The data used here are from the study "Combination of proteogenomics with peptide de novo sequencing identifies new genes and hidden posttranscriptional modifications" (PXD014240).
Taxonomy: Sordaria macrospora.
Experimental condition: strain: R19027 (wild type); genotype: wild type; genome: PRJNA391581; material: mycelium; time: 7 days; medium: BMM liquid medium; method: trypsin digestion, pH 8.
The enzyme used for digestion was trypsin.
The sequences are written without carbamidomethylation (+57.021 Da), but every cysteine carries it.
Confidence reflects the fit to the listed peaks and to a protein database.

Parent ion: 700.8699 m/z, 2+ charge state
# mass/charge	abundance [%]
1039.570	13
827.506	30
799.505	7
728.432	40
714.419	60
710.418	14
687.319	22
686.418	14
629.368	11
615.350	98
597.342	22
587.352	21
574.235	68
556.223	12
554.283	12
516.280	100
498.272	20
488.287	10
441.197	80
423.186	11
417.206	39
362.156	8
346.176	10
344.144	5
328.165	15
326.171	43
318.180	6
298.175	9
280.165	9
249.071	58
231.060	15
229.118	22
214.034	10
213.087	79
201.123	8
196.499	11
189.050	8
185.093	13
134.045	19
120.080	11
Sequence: VPTFAVVLPDLDD
Match confidence: confident, 99%
PTMs: none | Chemical formula: C65H101N13O21 | Theoretical neutral mass: 1399.7235 Da | Precursor mass error: +1.2 ppm | Explained intensity: 83% | Bonds covered: 8 of 12 | Source protein: Uncharacterized protein (SMACR_03978, A0A8S9A0S3) | Residues: 1185-1197 | Neutral mass: 1399.725 Da | Peptide ends: one end was not made by the enzyme
Annotation: {"134.045": "y1 +D", "249.071": "y2 +D", "362.156": "y3 +L", "574.235": "y5 +PD", "687.319": "y6 +L", "298.175": "b3 +VPT", "516.280": "b5 +FA", "615.350": "b6 +V", "714.419": "b7 +V", "827.506": "b8 +L", "231.060": "y2-H2O", "344.144": "y3-H2O", "556.223": "y5-H2O", "280.165": "b3-H2O", "498.272": "b5-H2O", "597.342": "b6-H2O", "488.287": "a5", "587.352": "a6", "799.505": "a8", "185.093": "PD-CO internal", "201.123": "DL-CO internal", "213.087": "PD internal", "229.118": "DL internal", "318.180": "FAV internal", "326.171": "LPD internal", "328.165": "PTF-H2O internal", "346.176": "PTF internal", "441.197": "PDLD internal", "120.080": "immonium F"}